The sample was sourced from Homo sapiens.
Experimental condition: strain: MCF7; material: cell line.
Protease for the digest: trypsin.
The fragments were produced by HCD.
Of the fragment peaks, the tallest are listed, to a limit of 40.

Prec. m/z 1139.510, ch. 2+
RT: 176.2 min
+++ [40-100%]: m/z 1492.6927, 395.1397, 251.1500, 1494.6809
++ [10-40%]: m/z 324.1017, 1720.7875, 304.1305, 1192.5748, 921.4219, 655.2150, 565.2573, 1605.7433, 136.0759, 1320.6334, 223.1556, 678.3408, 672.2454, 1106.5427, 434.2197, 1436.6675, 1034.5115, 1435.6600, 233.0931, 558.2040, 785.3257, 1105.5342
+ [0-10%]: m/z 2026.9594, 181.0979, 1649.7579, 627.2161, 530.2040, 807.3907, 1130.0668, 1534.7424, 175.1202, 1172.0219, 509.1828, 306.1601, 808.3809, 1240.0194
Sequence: YC[Carbamidomethyl]AYNIGDQSAINELMQMR with an M+1 precursor, 0.90
Modifications: carbamidomethylation on C2 | Calculated monoisotopic mass: 2276.0024 Da | Matched intensity: 66% | Backbone bonds with an ion: 17 of 18 | Protein: Signal recognition particle subunit SRP68 (SRP68, Q9UHB9) | Protein positions: 246-264 | Species: Homo sapiens | Order not fixed by the main ion series: Y1-C2
Marked peaks:
mz,ion
175.1202,y1
306.1601,y2
434.2197,y3
565.2573,y4
678.3408,y5
807.3907,y6
921.4219,y7
1034.5115,y8
1105.5342,y9
1192.5748,y10
1320.6334,y11
1435.6600,y12
1492.6927,y13
1605.7433,y14
324.1017,b2
395.1397,b3
558.2040,b4
672.2454,b5
785.3257,b6
655.2150,b5-NH3
530.2040,a4
509.1828,internal C[Carbamidomethyl]AYN
136.0759,imm(Y)
1106.5427,y9 M+1
1436.6675,y12 M+1